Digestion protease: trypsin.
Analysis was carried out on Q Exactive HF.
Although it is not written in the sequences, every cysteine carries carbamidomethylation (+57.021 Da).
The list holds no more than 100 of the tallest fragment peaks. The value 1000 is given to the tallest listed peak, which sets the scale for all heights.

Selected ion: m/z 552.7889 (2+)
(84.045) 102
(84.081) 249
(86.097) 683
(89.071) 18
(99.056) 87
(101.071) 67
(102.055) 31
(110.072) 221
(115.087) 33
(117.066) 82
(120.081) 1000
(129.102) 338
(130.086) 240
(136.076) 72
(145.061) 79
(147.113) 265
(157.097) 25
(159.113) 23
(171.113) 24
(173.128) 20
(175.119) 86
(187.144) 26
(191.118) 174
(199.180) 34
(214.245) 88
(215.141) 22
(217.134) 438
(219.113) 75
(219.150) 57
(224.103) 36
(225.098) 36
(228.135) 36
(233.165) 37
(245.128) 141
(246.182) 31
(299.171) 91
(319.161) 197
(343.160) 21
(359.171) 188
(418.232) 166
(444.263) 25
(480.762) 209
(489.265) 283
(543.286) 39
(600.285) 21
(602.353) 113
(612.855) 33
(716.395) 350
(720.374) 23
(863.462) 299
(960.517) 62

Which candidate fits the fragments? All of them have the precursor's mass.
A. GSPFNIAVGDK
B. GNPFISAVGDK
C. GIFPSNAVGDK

Option A.

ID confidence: 0.99
Fragment matches: y1 147.113 | y3 319.161 | y4 418.232 | y5 489.265 | y6 602.353 | y7 716.395 | y8 863.462 | y9 960.517 | y9²⁺ 480.762 | b2 145.061 | y1-H2O 129.102 | y1-NH3 130.086 | b3-H2O 224.103 | a2 117.066 | int(VG) 157.097 | int(AV) 171.113 | int(PF-CO) 217.134 | int(NI) 228.135 | int(PF) 245.128 | int(NIA) 299.171 | int(AVGD) 343.160 | int(PFN) 359.171 | K-NH3 immonium 84.081 | L/I immonium 86.097 | F immonium 120.081